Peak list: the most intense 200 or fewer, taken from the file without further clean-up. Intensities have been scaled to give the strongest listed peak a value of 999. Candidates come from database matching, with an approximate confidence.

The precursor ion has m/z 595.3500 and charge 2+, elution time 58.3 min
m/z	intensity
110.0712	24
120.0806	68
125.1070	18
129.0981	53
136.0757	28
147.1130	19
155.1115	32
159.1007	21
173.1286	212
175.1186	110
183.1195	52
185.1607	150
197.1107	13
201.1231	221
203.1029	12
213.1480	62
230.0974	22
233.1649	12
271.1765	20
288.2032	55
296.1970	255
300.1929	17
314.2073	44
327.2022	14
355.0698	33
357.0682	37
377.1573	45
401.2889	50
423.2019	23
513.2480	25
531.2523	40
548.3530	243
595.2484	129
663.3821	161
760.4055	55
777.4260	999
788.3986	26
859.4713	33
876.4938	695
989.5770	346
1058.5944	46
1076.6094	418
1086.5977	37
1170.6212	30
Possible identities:
* LSLVNDFIIR: 0.99
PTMs: none | Error: -1.0 ppm | Share of listed intensity explained: 81% | Measured neutral mass: 1188.685 Da
Matched peaks: 120.08 (imm(F)), 173.13 (a2), 175.12 (y1), 201.12 (b2), 271.18 (y2-NH3), 288.20 (y2), 296.20 (b3-H2O), 300.19 (int SLV), 314.21 (b3), 327.20 (int LVN), 401.29 (y3), 548.35 (y4), 663.38 (y5), 760.41 (y6-NH3), 777.43 (y6), 859.47 (y7-NH3), 876.49 (y7), 989.58 (y8), 1058.59 (y9-H2O), 1076.61 (y9)

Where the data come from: For digestion, trypsin was used.